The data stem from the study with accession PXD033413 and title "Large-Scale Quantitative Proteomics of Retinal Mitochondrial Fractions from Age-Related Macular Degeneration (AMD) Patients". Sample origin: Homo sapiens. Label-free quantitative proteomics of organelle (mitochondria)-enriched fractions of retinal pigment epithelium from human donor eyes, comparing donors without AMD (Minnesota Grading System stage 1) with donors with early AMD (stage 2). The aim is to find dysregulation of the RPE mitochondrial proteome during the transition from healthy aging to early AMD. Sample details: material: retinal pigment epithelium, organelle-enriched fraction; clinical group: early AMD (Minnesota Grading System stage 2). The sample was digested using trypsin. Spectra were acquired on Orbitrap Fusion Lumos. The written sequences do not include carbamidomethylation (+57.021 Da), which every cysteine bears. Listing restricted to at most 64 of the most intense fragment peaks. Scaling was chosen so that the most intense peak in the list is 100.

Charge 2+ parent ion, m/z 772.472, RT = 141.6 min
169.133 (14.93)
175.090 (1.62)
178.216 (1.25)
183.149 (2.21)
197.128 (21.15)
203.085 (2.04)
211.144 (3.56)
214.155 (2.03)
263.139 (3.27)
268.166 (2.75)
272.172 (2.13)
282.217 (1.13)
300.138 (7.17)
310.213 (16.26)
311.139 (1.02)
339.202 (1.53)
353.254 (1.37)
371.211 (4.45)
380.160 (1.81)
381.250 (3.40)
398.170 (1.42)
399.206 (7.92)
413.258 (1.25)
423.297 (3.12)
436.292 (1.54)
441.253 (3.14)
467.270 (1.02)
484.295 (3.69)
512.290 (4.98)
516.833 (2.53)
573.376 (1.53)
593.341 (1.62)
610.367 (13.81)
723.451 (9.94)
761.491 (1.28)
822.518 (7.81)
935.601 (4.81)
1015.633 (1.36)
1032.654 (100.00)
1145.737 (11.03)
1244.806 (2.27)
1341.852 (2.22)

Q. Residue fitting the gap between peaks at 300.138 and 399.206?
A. gap=99.068; residue=valine (V); residue mass=99.068

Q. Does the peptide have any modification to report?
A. No modifications to list.

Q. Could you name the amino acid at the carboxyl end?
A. The residue is arginine (R).

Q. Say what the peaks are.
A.
272.172 y2 +PR
610.367 y5 +PLQ
723.451 y6 +L
822.518 y7 +V
935.601 y8 +L
1032.654 y9 +P
516.833 y9++
1145.737 y10 +L
573.376 y10++
1244.806 y11 +V
1341.852 y12 +P
203.085 b2 +MA
300.138 b3 +P
399.206 b4 +V
512.290 b5 +L
593.341 y5-NH3
1015.633 y9-NH3
175.090 a2
371.211 a4
484.295 a5
169.133 int PV-CO
183.149 int LP-CO
197.128 int PV
211.144 int LP
268.166 int APV
310.213 int PVL
339.202 int PLQ
381.250 int APVL
423.297 int VLPL

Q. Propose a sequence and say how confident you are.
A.
1) MAPVLPLVLPLQPR - 99%

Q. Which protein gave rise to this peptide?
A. Rod outer segment membrane protein 1 (ROM1, Q03395), residues 1 to 14.

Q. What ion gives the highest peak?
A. m/z 1032.654 is due to y9, that is, the last 9 residues (PLVLPLQPR), charge 1+.

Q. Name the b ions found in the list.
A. b2, b3, b4 and b5.

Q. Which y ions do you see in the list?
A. y2, y5, y6, y7, y8, y9, y10, y11 and y12.